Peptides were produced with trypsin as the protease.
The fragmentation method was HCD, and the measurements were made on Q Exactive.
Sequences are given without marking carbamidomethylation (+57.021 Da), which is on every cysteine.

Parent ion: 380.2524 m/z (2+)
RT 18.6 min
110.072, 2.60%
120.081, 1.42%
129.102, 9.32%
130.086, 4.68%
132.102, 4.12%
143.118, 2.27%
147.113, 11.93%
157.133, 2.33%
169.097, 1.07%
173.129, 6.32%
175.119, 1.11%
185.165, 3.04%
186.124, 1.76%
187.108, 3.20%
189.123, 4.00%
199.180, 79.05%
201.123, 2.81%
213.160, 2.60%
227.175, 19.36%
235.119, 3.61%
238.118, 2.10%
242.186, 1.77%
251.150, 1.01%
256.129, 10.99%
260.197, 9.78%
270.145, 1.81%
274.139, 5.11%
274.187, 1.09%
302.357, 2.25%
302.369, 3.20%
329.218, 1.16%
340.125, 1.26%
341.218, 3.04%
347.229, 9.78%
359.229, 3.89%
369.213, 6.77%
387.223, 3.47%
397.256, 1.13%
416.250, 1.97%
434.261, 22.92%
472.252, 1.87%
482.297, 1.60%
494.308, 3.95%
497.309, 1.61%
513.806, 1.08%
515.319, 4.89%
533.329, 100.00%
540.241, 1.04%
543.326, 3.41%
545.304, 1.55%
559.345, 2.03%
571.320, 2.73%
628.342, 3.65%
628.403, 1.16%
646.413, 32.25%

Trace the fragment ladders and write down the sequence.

Neutral precursor mass: 758.490 Da, from m/z 380.2524 at charge 2+.

From the C-terminus, the y series, with water plus one proton (19.018) as its origin:
y1 147.113: +128.095 = K
y2 260.197: +113.084 = L/I
y3 347.229: +87.032 = S
y4 434.261: +87.032 = S
y5 533.329: +99.068 = V
y6 646.413: +113.084 = L/I
From the final y ion to the full peptide (MH+): 113.08 = L/I

matched_peptide = IIVSSLK; calculated_mass = 758.490 Da. Note that the steps do not separate L from I.

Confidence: 99%
What each peak is: {"129.10": "y1-H2O+", "130.09": "y1-NH3+", "147.11": "y1+", "169.10": "int. VS-H2O", "173.13": "int. SL-CO", "185.17": "int. IV-CO", "187.11": "int. VS", "199.18": "a2+", "201.12": "int. SL", "213.16": "int. IV", "227.18": "b2+", "242.19": "y2-H2O+", "256.13": "int. VSS-H2O", "260.20": "y2+", "274.14": "int. VSS", "329.22": "y3-H2O+", "347.23": "y3+", "387.22": "int. IVSS", "416.25": "y4-H2O+", "434.26": "y4+", "482.30": "b5-H2O+", "515.32": "y5-H2O+", "533.33": "y5+", "628.40": "y6-H2O+", "646.41": "y6+"}